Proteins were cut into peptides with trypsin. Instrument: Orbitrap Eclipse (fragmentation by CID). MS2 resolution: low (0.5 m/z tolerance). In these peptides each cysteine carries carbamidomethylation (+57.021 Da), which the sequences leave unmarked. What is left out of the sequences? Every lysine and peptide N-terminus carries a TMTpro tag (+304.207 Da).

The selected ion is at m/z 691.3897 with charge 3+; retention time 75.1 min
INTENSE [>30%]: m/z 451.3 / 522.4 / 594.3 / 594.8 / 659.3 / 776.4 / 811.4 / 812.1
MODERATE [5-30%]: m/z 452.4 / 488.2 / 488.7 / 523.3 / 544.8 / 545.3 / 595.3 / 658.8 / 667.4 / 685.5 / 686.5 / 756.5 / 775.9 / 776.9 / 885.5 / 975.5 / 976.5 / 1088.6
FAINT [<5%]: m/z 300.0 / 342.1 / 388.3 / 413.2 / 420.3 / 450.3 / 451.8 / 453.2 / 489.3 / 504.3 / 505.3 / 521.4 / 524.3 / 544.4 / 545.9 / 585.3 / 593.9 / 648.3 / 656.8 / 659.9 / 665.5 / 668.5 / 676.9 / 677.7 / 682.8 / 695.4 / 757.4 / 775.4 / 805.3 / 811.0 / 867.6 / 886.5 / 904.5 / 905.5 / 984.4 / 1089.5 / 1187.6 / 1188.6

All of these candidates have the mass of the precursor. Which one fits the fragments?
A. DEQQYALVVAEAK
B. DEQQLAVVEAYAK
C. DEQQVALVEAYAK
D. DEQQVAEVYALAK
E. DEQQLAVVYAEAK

The answer is C, DEQQVALVEAYAK. Count of matched b and y ions: 5 for A, 11 for B, 14 for C, 8 for D and 9 for E.

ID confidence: 99%
Peaks accounted for:
451.3 → y1
488.2 → b6^2+
504.3 → y2-18
505.3 → y2-18 M+1
522.4 → y2
523.3 → y2 M+1
544.8 → b7^2+
594.8 → b8^2+
658.8 → b9^2+
667.4 → y3-18
668.5 → y3-18 M+1
685.5 → y3
686.5 → y3 M+1
756.5 → y4
757.4 → y4 M+1
776.4 → b11^2+
811.4 → b12^2+
885.5 → y5
904.5 → b5
905.5 → b5 M+1
975.5 → b6
976.5 → b6 M+1
1088.6 → b7
1089.5 → b7 M+1